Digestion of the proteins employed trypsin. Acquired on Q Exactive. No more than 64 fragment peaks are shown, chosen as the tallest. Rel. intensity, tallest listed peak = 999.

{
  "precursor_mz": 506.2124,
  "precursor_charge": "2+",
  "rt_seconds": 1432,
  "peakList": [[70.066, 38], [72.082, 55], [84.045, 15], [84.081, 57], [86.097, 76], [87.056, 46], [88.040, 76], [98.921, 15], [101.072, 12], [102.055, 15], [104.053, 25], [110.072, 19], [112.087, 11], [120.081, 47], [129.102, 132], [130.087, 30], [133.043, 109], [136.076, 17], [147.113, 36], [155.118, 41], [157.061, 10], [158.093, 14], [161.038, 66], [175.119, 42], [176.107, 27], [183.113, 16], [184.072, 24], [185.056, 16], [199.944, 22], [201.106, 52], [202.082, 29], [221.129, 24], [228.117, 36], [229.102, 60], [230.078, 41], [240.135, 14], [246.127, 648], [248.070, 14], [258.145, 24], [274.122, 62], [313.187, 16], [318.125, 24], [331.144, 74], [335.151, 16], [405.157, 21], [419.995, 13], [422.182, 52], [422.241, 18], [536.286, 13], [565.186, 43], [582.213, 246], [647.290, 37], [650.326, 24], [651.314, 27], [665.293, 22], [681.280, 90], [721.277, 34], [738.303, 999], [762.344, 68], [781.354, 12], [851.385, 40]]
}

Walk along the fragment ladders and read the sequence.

With m/z 506.2124 and charge 2+, the precursor has a neutral mass of 1010.410 Da.

The y ladder begins at 19.018 (water plus a proton) and is read from the C-terminus:
y1 175.119: +156.101 = R
y2 335.151: +160.032 = C(+57.02)
y3 422.182: +87.031 = S
y4 582.213: +160.031 = C(+57.02)
y5 681.280: +99.067 = V
y6 738.303: +57.023 = G
y7 851.385: +113.082 = L/I
Last y -> MH+ (whole peptide): 160.03 = C(+57.02)

Stepping through the b ions from the N-terminus, beginning from a proton (1.007):
b2 274.122: +273.115 = a gap (could be C(+57.02) + L/I, or S + W, in either order)
b3 331.144: +57.022 = G

The matching peptide is C(+57.02)IGVC(+57.02)SC(+57.02)R; 1010.410 Da is its calculated mass. These steps cannot tell L from I.

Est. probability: 99%
Identified fragments:
72.082 imm(V)
86.097 imm(L/I)
112.087 imm(R-NH3)
133.043 a1
158.093 y1-NH3
175.119 y1
246.127 a2
248.070 internal C(+57.02)S
274.122 b2
318.125 y2-NH3
331.144 b3
335.151 y2
405.157 y3-NH3
422.182 y3
565.186 y4-NH3
582.213 y4
681.280 y5
721.277 y6-NH3
738.303 y6
851.385 y7